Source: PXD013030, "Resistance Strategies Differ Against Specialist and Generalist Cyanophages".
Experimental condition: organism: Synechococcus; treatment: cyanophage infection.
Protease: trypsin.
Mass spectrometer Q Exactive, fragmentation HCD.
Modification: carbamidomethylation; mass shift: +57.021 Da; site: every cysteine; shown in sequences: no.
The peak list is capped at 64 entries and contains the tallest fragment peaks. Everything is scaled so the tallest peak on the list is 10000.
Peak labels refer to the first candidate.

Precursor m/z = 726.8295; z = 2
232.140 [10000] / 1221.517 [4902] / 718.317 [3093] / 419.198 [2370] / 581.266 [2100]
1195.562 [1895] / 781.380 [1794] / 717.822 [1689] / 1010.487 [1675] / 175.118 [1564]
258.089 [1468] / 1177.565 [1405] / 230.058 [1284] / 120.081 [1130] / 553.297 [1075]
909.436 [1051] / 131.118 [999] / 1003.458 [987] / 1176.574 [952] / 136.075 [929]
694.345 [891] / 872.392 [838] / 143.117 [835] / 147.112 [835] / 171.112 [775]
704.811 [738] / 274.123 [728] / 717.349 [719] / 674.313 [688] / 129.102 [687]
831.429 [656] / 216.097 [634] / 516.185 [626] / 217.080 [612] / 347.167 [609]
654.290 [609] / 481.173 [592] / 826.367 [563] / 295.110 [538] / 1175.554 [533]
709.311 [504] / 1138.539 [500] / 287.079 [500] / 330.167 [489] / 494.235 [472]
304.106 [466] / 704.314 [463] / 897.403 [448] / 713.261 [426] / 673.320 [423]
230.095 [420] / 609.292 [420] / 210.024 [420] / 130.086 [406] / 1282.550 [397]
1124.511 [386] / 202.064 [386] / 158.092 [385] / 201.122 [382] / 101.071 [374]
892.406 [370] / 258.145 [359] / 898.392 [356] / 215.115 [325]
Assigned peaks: nothing assigned
Candidate: no reliable match
Measured neutral mass: 1451.644 Da